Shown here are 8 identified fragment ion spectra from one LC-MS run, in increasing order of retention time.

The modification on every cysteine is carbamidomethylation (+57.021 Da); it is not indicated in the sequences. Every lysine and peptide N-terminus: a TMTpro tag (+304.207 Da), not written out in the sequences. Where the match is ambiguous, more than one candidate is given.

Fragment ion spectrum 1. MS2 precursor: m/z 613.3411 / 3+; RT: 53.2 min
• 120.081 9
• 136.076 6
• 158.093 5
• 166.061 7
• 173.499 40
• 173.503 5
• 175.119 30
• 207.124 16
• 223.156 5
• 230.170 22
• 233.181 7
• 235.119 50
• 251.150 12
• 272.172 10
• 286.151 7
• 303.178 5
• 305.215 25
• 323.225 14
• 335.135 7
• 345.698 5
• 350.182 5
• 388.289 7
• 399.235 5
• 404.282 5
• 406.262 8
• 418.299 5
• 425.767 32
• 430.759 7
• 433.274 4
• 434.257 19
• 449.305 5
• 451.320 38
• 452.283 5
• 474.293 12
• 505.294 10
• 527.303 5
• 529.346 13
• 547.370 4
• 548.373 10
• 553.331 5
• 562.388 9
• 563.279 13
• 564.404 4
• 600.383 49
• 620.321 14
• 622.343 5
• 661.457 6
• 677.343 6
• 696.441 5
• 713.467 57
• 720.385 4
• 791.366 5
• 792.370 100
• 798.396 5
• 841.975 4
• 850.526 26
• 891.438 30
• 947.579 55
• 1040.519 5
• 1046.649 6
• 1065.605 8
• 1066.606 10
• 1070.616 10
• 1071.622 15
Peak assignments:
ion	m/z
y(1)	175.119
y(2)	303.178
y(4)	529.346
y(5)	600.383
y(6)	713.467
y(7)	850.526
y(7)++	425.767
y(8)	947.579
y(8)++	474.293
y(9)	1046.649
b(1)	434.257
b(2)	505.294
b(3)	620.321
b(4)	677.343
b(5)	792.370
b(6)	891.438
b(8)++	563.279
y(1)-NH3	158.093
y(2)-NH3	286.151
y(3)-NH3	399.235
y(6)-NH3	696.441
a(1)	406.262
int(PH-CO)	207.124
int(HL-CO)	223.156
int(PH)	235.119
int(HL)	251.150
tag ion	305.215
Possible sequences:
  EADGDVPHLALLQR: 99%

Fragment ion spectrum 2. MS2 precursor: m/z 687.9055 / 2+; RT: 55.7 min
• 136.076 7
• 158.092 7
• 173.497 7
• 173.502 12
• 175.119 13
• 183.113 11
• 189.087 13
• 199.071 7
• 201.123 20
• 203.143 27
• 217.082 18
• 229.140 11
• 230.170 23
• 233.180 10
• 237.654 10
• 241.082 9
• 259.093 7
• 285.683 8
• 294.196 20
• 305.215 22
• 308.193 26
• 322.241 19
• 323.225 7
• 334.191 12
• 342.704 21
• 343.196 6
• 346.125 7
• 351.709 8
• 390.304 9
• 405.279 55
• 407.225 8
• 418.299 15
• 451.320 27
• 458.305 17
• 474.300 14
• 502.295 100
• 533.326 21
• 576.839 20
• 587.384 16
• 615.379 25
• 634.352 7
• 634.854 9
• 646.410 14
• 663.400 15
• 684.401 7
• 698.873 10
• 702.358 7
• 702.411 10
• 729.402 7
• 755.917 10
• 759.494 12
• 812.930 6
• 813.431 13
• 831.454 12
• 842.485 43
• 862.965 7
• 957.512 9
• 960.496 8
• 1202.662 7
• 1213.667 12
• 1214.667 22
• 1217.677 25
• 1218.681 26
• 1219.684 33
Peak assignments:
ion	m/z
y(1)	175.119
y(7)	729.402
y(8)	842.485
y(9)	957.512
b(1)	418.299
b(2)	533.326
b(3)	646.410
b(4)	759.494
y(1)-NH3	158.092
a(1)	390.304
tag ion	305.215
Possible sequences:
  IDILVNNGGR: 90%

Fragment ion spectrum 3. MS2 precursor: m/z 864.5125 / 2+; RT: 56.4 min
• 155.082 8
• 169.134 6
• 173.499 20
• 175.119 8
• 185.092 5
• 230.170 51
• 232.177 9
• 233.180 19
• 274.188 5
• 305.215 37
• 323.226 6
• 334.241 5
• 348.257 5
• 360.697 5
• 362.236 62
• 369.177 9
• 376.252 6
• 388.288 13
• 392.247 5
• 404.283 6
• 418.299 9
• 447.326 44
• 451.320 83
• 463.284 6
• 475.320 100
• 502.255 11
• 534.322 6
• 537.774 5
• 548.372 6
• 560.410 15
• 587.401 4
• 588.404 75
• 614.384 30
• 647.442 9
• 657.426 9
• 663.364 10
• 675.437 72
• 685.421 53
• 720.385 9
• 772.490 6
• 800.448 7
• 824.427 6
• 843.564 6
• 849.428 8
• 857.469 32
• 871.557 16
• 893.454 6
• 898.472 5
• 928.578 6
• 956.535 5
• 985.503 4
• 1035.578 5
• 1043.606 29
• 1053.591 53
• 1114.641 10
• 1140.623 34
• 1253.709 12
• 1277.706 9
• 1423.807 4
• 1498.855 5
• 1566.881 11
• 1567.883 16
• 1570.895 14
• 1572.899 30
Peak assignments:
ion	m/z
y(1)	451.320
y(2)	614.384
y(3)	685.421
y(4)	800.448
y(5)	857.469
y(6)	956.535
y(7)	1053.591
y(8)	1140.623
y(9)	1253.709
b(1)	362.236
b(2)	475.320
b(3)	588.404
b(4)	675.437
b(5)	772.490
b(6)	871.557
b(7)	928.578
b(8)	1043.606
b(9)	1114.641
b(10)	1277.706
y(7)-H2O	1035.578
b(4)-H2O	657.426
a(1)	334.241
a(2)	447.326
a(3)	560.410
a(4)	647.442
a(6)	843.564
int(SP)	185.092
int(PVGD)	369.177
tag ion	305.215
Possible sequences:
  GIISPVGDAYK: 99%

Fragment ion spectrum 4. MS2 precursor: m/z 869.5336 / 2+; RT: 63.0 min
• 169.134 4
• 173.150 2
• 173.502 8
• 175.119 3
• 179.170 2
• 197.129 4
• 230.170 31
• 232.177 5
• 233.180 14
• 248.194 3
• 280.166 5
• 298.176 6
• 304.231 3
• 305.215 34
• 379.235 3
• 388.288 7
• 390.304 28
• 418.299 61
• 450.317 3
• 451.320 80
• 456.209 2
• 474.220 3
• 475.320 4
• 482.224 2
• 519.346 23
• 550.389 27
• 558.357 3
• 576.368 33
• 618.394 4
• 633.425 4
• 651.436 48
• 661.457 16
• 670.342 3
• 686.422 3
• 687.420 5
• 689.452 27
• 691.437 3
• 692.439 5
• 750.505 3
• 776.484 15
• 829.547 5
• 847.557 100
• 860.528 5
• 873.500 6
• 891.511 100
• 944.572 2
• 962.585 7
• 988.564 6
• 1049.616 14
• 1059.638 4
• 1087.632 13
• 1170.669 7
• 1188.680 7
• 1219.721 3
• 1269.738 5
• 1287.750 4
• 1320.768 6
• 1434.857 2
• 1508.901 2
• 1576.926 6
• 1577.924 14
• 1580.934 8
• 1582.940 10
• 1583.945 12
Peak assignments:
ion	m/z
y(1)	451.320
y(2)	550.389
y(3)	651.436
y(4)	750.505
y(5)	847.557
y(6)	962.585
y(7)	1049.616
y(9)	1219.721
y(10)	1320.768
b(1)	418.299
b(2)	519.346
b(3)	576.368
b(4)	689.452
b(5)	776.484
b(6)	891.511
b(7)	988.564
b(8)	1087.632
b(9)	1188.680
b(10)	1287.750
y(3)-H2O	633.425
y(5)-H2O	829.547
y(6)-H2O	944.572
b(3)-H2O	558.357
b(6)-H2O	873.500
b(9)-H2O	1170.669
b(10)-H2O	1269.738
a(1)	390.304
a(4)	661.457
a(8)	1059.638
parent-H2O++	860.528
int(PV-CO)	169.134
int(PV)	197.129
int(PVT-H2O)	280.166
int(PVT)	298.176
tag ion	305.215
Possible sequences:
  LTGISDPVTVK: 99%

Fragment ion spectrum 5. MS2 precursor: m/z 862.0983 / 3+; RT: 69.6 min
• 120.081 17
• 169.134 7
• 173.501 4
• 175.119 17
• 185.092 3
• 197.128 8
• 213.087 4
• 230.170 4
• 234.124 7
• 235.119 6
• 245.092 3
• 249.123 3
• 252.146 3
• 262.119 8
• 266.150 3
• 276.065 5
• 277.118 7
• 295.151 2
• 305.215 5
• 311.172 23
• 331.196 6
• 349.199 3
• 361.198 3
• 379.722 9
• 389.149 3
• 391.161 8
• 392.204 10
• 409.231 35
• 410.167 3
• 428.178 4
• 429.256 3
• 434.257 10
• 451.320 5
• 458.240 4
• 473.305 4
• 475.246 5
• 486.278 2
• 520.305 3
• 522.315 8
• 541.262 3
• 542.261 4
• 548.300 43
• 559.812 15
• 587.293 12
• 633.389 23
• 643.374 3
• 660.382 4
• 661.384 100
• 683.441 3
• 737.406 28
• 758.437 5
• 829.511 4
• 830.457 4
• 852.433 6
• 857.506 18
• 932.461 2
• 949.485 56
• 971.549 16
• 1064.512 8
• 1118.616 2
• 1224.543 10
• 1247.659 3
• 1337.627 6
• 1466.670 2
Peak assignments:
ion	m/z
y(1)	175.119
y(3)	409.231
y(4)	522.315
y(6)	737.406
y(7)	852.433
y(8)	949.485
y(8)++	475.246
y(9)	1064.512
y(10)	1224.543
y(11)	1337.627
y(12)	1466.670
b(1)	434.257
b(2)	548.300
b(3)	661.384
b(4)	758.437
b(5)	857.506
b(6)	971.549
b(7)	1118.616
b(8)	1247.659
y(2)-NH3	295.151
y(3)-NH3	392.204
y(8)-NH3	932.461
b(3)-H2O	643.374
a(2)	520.305
a(3)	633.389
a(5)	829.511
int(PV-CO)	169.134
int(DP-CO)	185.092
int(PV)	197.128
int(DP)	213.087
int(NF-CO)	234.124
int(PH)	235.119
int(FE-CO)	249.123
int(NF)	262.119
int(CD)	276.065
int(FE)	277.118
int(PVN)	311.172
int(LCD)	389.149
int(NFE)	391.161
int(PDSQ)	428.178
int(PVNF)	458.240
int(PDSQL)	541.262
imm. F	120.081
tag ion	305.215
Possible sequences:
  ENLPVNFELCDPDSQLPHR: 99%

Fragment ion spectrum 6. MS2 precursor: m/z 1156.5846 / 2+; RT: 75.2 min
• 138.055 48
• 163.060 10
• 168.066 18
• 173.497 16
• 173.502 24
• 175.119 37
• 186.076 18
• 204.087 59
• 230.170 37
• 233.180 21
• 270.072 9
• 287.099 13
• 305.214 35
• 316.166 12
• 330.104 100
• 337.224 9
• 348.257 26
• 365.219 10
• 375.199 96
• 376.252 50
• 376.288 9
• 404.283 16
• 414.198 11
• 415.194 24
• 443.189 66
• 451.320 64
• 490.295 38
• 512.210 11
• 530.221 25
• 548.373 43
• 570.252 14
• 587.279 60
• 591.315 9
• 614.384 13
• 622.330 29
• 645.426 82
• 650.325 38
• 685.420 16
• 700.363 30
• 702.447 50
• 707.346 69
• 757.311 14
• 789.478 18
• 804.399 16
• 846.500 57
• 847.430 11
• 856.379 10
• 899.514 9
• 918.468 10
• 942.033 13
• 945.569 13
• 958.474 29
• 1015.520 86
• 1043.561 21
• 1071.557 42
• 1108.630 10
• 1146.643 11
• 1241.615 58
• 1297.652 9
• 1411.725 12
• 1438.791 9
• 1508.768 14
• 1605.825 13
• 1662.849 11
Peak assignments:
ion	m/z
y(1)	175.119
y(3)	375.199
y(5)	587.279
y(6)	700.363
y(7)	847.430
y(8)	918.468
y(9)	1015.520
y(11)	1241.615
y(13)	1411.725
y(14)	1508.768
y(15)	1605.825
y(16)	1662.849
b(1)	376.252
b(2)	490.295
b(3)	650.325
b(4)	707.346
b(5)	804.399
b(7)	958.474
b(8)	1071.557
b(10)	1297.652
y(5)-NH3	570.252
a(1)	348.257
a(3)	622.330
a(8)	1043.561
int(PAF)	316.166
int(PPGL)	365.219
int(PPGLPE)	591.315
tag ion	305.214
Possible sequences:
  ANCGPPGLPEPAFLPDAER: 99%

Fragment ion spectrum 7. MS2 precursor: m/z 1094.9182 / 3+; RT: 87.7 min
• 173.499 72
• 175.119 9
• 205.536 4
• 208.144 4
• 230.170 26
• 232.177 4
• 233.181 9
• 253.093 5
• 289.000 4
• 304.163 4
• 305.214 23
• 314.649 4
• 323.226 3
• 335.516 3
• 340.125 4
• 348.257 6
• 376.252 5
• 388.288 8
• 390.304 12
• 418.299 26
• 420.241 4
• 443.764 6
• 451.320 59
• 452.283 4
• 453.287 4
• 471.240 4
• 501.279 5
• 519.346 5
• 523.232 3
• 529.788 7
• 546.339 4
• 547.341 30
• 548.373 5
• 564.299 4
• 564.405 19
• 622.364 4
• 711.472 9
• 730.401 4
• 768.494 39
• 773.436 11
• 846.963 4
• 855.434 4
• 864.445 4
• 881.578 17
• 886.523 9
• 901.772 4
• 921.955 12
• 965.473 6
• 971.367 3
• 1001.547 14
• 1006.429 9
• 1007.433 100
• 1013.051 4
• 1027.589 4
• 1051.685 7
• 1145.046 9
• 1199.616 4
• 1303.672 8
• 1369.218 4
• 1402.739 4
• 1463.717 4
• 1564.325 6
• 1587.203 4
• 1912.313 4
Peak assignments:
ion	m/z
y(1)	451.320
y(2)	564.405
y(3)	711.472
y(4)	768.494
y(5)	881.578
y(7)	1051.685
y(13)++	846.963
b(1)	418.299
b(2)	547.341
b(4)	773.436
b(5)	886.523
b(6)	1001.547
b(10)	1303.672
b(11)	1402.739
b(14)++	864.445
b(15)++	921.955
b(16)++	965.473
b(20)++	1145.046
b(14)-H2O++	855.434
a(1)	390.304
a(2)	519.346
int(HD)	253.093
int(SHD)	340.125
tag ion	305.214
Possible sequences:
  IEPELDGSSAVTSHDSSTNGLIGFIK: 99%

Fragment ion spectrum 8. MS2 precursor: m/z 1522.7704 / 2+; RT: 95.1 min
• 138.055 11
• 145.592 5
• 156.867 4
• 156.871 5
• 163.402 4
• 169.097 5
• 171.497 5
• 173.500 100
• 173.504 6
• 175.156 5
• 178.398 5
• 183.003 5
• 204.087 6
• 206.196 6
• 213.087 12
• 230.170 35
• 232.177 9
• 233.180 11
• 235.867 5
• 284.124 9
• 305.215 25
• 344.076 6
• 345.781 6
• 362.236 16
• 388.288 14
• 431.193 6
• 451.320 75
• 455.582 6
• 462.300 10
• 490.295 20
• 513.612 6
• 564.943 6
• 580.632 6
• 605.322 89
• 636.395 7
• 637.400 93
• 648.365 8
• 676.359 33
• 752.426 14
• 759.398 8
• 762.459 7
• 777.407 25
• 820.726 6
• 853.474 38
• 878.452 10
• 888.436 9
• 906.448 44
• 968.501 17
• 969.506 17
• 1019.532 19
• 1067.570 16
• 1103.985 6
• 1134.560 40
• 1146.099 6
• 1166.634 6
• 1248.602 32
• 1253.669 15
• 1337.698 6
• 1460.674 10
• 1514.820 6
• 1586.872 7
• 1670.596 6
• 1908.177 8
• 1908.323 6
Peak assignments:
ion	m/z
y(1)	451.320
y(2)	637.400
y(3)	752.426
y(4)	853.474
y(5)	968.501
y(6)	1067.570
y(7)	1166.634
y(8)	1253.669
b(1)	362.236
b(2)	490.295
b(3)	605.322
b(4)	676.359
b(5)	777.407
b(6)	906.448
b(7)	1019.532
b(8)	1134.560
b(9)	1248.602
b(11)	1460.674
b(5)-H2O	759.398
b(6)-H2O	888.436
a(2)	462.300
a(4)	648.365
a(6)	878.452
int(PD)	213.087
int(PDA)	284.124
int(PDAF)	431.193
tag ion	305.215
y(5) isotope	969.506
Possible sequences:
  GQDATELDNPDAFLSVVDTDWK: 99%

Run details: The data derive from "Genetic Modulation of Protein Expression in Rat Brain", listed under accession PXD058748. The sample under study is from Rattus norvegicus. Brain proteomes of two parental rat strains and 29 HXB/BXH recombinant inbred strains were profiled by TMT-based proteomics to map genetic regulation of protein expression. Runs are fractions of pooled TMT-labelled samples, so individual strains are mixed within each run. Recorded for this sample: material: whole brain. For digestion, trypsin was used. Mass spectrometer Orbitrap Fusion, fragmentation HCD.